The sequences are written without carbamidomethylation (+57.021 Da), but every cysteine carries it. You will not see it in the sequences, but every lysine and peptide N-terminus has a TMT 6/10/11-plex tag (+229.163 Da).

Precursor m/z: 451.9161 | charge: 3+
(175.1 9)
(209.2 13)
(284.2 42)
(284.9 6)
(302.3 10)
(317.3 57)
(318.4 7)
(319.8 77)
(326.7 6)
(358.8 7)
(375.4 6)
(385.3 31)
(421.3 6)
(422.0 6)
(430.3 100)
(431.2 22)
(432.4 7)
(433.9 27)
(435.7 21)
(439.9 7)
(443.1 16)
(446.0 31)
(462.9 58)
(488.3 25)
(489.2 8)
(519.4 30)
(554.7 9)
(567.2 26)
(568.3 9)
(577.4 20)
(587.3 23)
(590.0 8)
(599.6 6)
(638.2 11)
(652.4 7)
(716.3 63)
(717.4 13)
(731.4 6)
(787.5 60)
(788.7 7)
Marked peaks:
175.1 → y1+ +R
317.3 → y3+ +AA
430.3 → y4+ +L
567.2 → y5+ +H
284.2 → y5++
638.2 → y6+ +A
319.8 → y6++
433.9 → y8++ +VE
488.3 → b2+ +EE
587.3 → b3+ +V
716.3 → b4+ +E
787.5 → b5+ +A
462.9 → b6++ +H
519.4 → b7++ +L
554.7 → b8++ +A
385.3 → b5-H2O++
446.0 → p-H2O+++
431.2 → y4+ isotope
489.2 → b2+ isotope
568.3 → y5+ isotope
717.4 → b4+ isotope
788.7 → b5+ isotope
Proposed peptide: EEVEAHLAAR 0.99
Molecular formula: C55[13C]4H97N16[15N]O19
Theoretical neutral mass: 1352.7251 Da
Mass error: +1.0 ppm
Bonds covered: 8 of 9
Protein match: Telomere length regulation protein conserved domain-containing protein (PAPYR_6930, A0ABQ8UE57)
Protein positions: 1049-1058
Species: Paratrimastix pyriformis
Order not shown by the fragments: E1-E2

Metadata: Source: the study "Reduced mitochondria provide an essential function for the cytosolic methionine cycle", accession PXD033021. Origin (species): Paratrimastix pyriformis. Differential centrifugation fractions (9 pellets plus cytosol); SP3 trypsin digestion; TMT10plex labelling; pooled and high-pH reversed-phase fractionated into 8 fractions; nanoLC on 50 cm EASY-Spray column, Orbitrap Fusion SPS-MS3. Sample details: material: cells; tmt channels: differential centrifugation subcellular fractions (LOPIT). Enzymatic digestion was performed using trypsin. These are CID spectra acquired on Orbitrap Fusion. The fragment scans are low resolution (about ±0.5 m/z).